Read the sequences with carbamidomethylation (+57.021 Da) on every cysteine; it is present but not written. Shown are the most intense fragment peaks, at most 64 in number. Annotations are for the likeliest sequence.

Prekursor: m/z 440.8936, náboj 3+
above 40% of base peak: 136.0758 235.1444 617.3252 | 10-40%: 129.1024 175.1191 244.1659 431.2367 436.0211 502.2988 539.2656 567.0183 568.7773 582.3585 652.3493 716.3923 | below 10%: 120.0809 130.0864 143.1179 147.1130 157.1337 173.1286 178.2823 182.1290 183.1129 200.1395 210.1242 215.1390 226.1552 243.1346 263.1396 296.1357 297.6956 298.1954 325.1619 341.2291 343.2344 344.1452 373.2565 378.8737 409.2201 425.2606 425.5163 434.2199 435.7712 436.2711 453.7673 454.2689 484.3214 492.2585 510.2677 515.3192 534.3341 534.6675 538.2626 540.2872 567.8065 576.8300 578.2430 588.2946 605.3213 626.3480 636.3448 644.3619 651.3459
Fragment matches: y(2) = 244.17, y(1)-18 = 129.10, y(6) = 644.36, y(1) = 147.11, y(5) = 515.32, b(5) = 578.24, y(1)-17 = 130.09, y(2)-18 = 226.16, y(6)-18 = 626.35
Interpretation: MKGTCVEGTIPK [fairly confident, 90%]
Modifications: only the fixed ones | Calculated mass: 1319.6577 Da | Share of listed intensity explained: 13% | Bond coverage: 5 of 11 | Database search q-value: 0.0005 | Protein match: Ubiquitin carboxyl-terminal hydrolase 7 (Usp7, Q6A4J8) | Protein's organism: Mus musculus | Neutral mass: 1319.659 Da

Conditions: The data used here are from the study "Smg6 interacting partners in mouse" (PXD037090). Sample: Mus musculus. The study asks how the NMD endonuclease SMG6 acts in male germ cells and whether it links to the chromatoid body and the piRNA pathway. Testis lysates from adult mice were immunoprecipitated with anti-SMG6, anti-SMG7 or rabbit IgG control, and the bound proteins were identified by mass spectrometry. Proteolysis was carried out with trypsin. Instrument: LTQ Orbitrap Elite (fragmentation by HCD).